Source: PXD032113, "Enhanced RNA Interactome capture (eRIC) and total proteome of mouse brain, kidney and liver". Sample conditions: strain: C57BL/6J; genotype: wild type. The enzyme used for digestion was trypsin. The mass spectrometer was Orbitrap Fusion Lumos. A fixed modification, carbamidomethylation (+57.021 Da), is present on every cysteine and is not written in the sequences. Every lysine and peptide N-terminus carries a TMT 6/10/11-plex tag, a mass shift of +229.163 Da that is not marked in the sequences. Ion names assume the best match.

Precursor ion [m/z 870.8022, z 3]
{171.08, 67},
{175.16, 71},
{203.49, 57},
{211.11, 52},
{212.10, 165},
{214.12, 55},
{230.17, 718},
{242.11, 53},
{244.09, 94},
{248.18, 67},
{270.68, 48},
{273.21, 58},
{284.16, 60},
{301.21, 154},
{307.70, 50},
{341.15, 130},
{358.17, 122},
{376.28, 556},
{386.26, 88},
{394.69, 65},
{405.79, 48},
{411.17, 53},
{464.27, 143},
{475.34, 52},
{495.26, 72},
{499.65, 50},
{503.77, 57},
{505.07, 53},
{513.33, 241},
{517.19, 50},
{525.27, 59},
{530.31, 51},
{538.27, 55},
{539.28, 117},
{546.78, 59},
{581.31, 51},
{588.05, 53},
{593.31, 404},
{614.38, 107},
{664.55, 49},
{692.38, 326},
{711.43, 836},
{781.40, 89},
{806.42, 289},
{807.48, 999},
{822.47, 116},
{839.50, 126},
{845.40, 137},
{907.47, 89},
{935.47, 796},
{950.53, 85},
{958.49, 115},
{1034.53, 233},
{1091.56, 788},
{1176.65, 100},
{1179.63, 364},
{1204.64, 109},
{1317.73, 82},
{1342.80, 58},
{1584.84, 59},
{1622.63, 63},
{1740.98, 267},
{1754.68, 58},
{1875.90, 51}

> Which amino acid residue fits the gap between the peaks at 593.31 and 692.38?
The spacing comes out at 99.07. That corresponds to valine (V), residue mass 99.07.

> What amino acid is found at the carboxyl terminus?
That is lysine (K).

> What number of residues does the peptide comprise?
The peptide has 19 residues.

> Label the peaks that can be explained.
mz,ion
711.43,y4
935.47,b6
1091.56,b8
230.17,cleaved tag
376.28,y1
593.31,b3
1179.63,y8
692.38,b4
806.42,b5
513.33,y2
1034.53,b7
212.10,int(NP)
301.21,b1
464.27,b2
341.15,int(PNE)
839.50,y5
822.47,y5-NH3
1204.64,b9
614.38,y3
1176.65,a9
244.09,int(NE)
907.47,a6
950.53,y6-H2O
1317.73,b10
273.21,a1
214.12,int(VN)
581.31,y8-H2O^2
307.70,y3^2

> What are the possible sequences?
1) AYEVNEVGILNPNEQPTHK, probability 99%

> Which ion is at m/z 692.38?
What appears at m/z 692.38 is b4, namely the first 4 residues (AYEV), charge 1+.

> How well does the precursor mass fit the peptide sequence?
The expected m/z is 870.8024, making the error -0.3 ppm.